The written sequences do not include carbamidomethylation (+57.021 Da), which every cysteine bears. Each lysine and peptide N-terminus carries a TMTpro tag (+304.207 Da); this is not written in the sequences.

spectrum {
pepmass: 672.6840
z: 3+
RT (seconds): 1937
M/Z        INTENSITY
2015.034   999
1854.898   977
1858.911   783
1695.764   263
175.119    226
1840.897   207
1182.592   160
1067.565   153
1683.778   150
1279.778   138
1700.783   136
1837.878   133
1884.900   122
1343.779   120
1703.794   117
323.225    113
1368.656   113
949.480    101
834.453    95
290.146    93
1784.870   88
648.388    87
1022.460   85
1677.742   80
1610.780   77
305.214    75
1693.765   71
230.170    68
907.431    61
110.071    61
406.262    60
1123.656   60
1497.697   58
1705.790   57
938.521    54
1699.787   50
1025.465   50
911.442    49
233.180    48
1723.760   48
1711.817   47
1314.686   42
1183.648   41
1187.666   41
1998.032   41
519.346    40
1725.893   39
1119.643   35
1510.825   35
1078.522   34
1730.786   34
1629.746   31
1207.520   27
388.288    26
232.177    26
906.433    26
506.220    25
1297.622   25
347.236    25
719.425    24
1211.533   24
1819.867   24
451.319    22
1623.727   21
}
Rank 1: TLEADDEKSEDR [0.99]
PTMs: only the fixed ones
Formula: C71[13C]14H140N18[15N]4O33
Monoisotopic mass: 2015.0304 Da
Precursor error: -0.1 ppm
Explained intensity: 21%
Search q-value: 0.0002
Neutral mass: 2015.030 Da
Residues whose order the peaks leave open: S9-E10
Fragment matches: 175.119: y1; 290.146: y2; 305.214: whole tag; 406.262: b1; 506.220: y4; 519.346: b2; 648.388: b3; 719.425: b4; 834.453: b5; 938.521: y5; 949.480: b6; 1067.565: y6; 1078.522: b7; 1182.592: y7; 1297.622: y8; 1368.656: y9; 1497.697: y10; 1510.825: b8; 1610.780: y11

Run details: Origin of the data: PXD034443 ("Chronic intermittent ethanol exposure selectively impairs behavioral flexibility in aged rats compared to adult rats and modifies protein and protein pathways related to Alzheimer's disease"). Sample species: Rattus norvegicus. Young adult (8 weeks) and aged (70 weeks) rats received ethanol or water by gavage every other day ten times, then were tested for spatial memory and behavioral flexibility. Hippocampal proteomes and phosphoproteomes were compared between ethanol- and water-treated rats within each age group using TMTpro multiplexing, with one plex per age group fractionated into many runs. Sample details: material: hippocampus; time: aged (70 weeks old at start); tmt mix: ethanol gavage and water gavage rats; fraction: 10. The protease used was trypsin. Analysis was carried out on Q Exactive HF.